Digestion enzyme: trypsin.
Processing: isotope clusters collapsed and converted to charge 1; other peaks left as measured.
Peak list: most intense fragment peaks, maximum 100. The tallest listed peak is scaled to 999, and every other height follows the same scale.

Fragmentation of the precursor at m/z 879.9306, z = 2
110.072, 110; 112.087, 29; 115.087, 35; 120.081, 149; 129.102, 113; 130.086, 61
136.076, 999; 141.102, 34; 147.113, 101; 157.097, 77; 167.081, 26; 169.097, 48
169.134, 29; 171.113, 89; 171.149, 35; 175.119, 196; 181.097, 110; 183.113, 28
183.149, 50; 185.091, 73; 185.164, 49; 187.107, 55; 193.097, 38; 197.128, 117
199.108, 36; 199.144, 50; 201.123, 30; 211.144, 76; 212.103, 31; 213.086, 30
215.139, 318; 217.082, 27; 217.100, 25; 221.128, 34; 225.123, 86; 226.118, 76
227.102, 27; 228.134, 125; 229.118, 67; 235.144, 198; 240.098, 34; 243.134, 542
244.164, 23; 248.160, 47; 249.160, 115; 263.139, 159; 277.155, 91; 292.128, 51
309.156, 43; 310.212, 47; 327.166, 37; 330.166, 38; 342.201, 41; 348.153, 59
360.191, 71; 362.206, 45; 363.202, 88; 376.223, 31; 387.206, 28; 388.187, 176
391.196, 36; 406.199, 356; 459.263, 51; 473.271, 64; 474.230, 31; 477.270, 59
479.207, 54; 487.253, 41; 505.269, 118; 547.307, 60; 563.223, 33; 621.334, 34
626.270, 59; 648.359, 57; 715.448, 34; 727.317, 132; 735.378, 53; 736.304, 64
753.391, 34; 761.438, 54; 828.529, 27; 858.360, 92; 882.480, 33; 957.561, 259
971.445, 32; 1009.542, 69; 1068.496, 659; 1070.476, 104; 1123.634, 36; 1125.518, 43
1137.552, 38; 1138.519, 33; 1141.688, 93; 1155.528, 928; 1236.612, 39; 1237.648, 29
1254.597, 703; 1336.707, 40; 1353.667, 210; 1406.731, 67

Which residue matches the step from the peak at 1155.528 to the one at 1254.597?
The spacing comes out at 99.069. That corresponds to valine (V), residue mass 99.068.

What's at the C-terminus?
Arginine, R.

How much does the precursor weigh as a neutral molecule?
1757.847 Da. Working: subtract the proton mass 1.00728 from the m/z, then multiply by 2.

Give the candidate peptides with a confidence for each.
1. ELYVVSPLMTFGSC(cam)R	99%

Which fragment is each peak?
immonium R-NH3 at 112.087; immonium F at 120.081; immonium Y at 136.076; internal-SP-CO at 157.097; internal-SP-H2O at 167.081; internal-VS-H2O at 169.097; internal-VV-CO at 171.149; y1 at 175.119; internal-PL-CO at 183.149; internal-SP at 185.091; internal-VS at 187.107; internal-VV at 199.144; internal-PL at 211.144; a2 at 215.139; b2-H2O at 225.123; internal-YV-CO at 235.144; b2 at 243.134; internal-LY-CO at 249.160; internal-YV at 263.139; internal-LY at 277.155; internal-FGS at 292.128; internal-YVV at 362.206; internal-LYV at 376.223; b3-H2O at 388.187; b3 at 406.199; a4 at 477.270; y4 at 479.207; b4-H2O at 487.253; b4 at 505.269; y5 at 626.270; y6 at 727.317; y7 at 858.360; y8 at 971.445; y9 at 1068.496; y10 at 1155.528; y11 at 1254.597; y12 at 1353.667

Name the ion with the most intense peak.
m/z 136.076 is labelled immonium Y, which refers to the immonium ion of tyrosine.

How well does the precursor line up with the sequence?
With a calculated m/z of 879.9313, the error comes to -0.8 ppm.

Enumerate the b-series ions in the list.
b2, b3 and b4.

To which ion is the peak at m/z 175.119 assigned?
m/z 175.119 is due to y1, that is, the last residue (R), charge 1+.